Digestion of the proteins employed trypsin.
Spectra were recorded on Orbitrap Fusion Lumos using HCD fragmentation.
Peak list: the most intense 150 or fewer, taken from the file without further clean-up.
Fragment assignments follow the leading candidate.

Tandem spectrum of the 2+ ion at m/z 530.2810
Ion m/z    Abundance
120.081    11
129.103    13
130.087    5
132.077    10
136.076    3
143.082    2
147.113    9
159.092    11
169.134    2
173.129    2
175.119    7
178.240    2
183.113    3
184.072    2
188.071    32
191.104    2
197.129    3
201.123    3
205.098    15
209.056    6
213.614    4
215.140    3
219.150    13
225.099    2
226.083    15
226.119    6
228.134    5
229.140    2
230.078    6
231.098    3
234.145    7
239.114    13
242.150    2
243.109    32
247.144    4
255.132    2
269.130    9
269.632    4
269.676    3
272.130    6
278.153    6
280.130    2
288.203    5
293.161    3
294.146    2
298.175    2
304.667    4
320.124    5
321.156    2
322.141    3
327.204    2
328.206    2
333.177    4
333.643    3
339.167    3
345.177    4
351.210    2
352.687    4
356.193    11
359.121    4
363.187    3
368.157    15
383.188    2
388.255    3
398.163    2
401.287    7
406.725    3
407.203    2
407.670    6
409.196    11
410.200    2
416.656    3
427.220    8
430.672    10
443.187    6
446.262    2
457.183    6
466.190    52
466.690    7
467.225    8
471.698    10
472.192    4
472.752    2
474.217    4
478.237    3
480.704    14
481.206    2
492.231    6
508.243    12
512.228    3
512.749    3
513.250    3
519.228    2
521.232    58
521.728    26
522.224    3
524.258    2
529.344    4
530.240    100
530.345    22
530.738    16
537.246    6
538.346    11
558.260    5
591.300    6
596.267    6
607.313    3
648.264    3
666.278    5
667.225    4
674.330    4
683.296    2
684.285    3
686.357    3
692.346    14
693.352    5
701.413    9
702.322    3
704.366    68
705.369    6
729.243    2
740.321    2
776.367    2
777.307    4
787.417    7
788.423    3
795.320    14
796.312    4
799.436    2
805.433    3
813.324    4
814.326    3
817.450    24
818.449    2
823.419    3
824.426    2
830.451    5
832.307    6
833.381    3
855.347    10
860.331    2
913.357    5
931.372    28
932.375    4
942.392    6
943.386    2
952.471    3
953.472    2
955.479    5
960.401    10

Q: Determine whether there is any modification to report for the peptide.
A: No modification to report.

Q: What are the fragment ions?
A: 147.113: y1 +K, 278.153: y2 +M, 508.243: y4 +TE, 607.313: y5 +V, 704.366: y6 +P, 352.687: y6^2+, 817.450: y7 +L, 243.109: b2 +NQ, 356.193: b3 +L, 129.103: y1-H2O, 130.087: y1-NH3, 686.357: y6-H2O, 799.436: y7-H2O, 225.099: b2-H2O, 226.083: b2-NH3, 339.167: b3-NH3, 298.175: int PVT, 427.220: int PVTE, 558.260: int PVTEM, 705.369: y6 isotope, 818.449: y7 isotope

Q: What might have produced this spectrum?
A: NQLPVTEMK (99%)

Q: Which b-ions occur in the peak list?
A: b2 and b3.

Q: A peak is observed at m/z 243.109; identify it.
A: Assignment for m/z 243.109: b2, i.e. the first 2 residues (NQ), charge 1+.